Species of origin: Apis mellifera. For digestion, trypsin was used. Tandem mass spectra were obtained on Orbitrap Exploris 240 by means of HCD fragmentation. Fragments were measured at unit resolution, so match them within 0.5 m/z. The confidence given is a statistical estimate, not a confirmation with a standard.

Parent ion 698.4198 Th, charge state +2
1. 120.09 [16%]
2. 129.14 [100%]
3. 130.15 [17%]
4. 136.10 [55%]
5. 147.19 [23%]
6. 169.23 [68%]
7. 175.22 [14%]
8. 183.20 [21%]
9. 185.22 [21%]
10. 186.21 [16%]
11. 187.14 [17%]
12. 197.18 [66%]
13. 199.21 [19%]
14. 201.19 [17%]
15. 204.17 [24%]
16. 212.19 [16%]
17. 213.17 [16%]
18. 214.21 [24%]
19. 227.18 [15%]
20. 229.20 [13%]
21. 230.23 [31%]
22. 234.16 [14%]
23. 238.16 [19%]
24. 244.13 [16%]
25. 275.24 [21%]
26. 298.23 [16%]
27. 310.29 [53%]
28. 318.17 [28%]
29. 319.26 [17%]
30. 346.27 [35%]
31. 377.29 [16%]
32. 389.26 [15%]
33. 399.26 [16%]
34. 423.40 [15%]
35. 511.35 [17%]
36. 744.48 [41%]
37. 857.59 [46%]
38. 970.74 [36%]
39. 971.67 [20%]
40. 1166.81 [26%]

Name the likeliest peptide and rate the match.
KTPVILGNNIAAGK, probability 0.99

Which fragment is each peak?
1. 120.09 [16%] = unassigned
2. 129.14 [100%] = y(1)-H2O
3. 130.15 [17%] = unassigned
4. 136.10 [55%] = unassigned
5. 147.19 [23%] = y(1)
6. 169.23 [68%] = unassigned
7. 175.22 [14%] = unassigned
8. 183.20 [21%] = unassigned
9. 185.22 [21%] = unassigned
10. 186.21 [16%] = unassigned
11. 187.14 [17%] = y(2)-NH3
12. 197.18 [66%] = unassigned
13. 199.21 [19%] = unassigned
14. 201.19 [17%] = unassigned
15. 204.17 [24%] = y(2)
16. 212.19 [16%] = b(2)-H2O
17. 213.17 [16%] = unassigned
18. 214.21 [24%] = unassigned
19. 227.18 [15%] = unassigned
20. 229.20 [13%] = unassigned
21. 230.23 [31%] = b(2)
22. 234.16 [14%] = unassigned
23. 238.16 [19%] = unassigned
24. 244.13 [16%] = unassigned
25. 275.24 [21%] = y(3)
26. 298.23 [16%] = unassigned
27. 310.29 [53%] = b(3)-NH3
28. 318.17 [28%] = unassigned
29. 319.26 [17%] = unassigned
30. 346.27 [35%] = y(4)
31. 377.29 [16%] = unassigned
32. 389.26 [15%] = unassigned
33. 399.26 [16%] = unassigned
34. 423.40 [15%] = unassigned
35. 511.35 [17%] = a(5)
36. 744.48 [41%] = y(8)
37. 857.59 [46%] = y(9)
38. 970.74 [36%] = y(10)
39. 971.67 [20%] = y(10) 13C
40. 1166.81 [26%] = y(12)

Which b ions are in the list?
b2.